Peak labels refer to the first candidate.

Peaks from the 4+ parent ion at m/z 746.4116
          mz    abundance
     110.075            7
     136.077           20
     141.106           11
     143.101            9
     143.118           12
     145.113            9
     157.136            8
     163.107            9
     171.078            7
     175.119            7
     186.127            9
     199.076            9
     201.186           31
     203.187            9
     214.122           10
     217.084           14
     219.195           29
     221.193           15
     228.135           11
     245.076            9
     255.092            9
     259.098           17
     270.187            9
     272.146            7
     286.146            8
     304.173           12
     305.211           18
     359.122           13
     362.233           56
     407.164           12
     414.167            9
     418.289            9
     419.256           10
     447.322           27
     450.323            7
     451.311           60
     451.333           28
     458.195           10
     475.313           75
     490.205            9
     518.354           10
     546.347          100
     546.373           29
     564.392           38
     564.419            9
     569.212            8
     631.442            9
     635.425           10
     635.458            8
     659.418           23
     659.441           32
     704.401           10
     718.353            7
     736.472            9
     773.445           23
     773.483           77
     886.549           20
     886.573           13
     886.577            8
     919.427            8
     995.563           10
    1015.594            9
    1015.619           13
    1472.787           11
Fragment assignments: y1 451.311, y2 564.392, y7 995.563, b1 362.233, b2 475.313, b3 546.347, b4 659.441, b5 773.483, b6 886.573, b7 1015.619, b11 1472.787, a2 447.322, a3 518.354, a4 631.442, int LN 228.135, int EN(+0.98) 245.076, cleaved tag 305.211
Likeliest peptide: (+304.21)-GIALNLENEN(+0.98)VGIVVFGSDTAIK(+304.21)
Assignment confidence: 0.55
Also possible: (+304.21)-GIALNLEN(+0.98)ENVGIVVFGSDTAIK(+304.21) (confidence 0.35); (+304.21)-GIALNLENENVGIVVFGSDTAIK(+304.21) isolated at M+1 (confidence 0.05)

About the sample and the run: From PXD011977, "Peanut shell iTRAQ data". The sample comes from Arachis hypogaea. Conditions of this sample: run type: fraction series; material: shell; extract: high-pH reversed-phase peptide fraction; itraq channels: mixed treatment conditions. Digestion: trypsin. Instrument = TripleTOF 5600.